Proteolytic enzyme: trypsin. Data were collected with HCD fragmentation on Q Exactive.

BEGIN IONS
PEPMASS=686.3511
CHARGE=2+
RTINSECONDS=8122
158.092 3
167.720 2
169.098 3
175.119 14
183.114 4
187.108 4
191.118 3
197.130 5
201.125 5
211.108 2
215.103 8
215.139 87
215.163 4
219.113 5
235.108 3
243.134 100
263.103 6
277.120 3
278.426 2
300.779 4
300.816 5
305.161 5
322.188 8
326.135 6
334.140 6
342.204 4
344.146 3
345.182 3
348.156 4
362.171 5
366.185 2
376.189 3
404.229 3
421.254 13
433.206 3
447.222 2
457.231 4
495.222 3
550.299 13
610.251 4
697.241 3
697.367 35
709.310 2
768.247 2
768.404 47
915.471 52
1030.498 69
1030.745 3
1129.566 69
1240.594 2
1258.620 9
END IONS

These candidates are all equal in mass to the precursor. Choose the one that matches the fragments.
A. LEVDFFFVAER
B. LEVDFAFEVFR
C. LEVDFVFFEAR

B. Tally of matched b and y ions: 9 for A, 13 for B and 9 for C.

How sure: near certain
Ions assigned:
175.12,y1
322.19,y2
421.25,y3
550.30,y4
697.37,y5
768.40,y6
915.47,y7
1030.50,y8
1129.57,y9
1258.62,y10
243.13,b2
342.20,b3
457.23,b4
158.09,y1-NH3
305.16,y2-NH3
404.23,y3-NH3
376.19,y6-NH3^2+
1240.59,y10-H2O
215.14,a2
187.11,int VD-CO
191.12,int FA-CO
215.10,int VD
219.11,int FA
235.11,int DF-CO
263.10,int DF
277.12,int FE
326.14,int EVD-H2O
334.14,int DFA
344.15,int EVD
348.16,int AFE
362.17,int VDF
433.21,int VDFA
447.22,int AFEV
495.22,int FAFE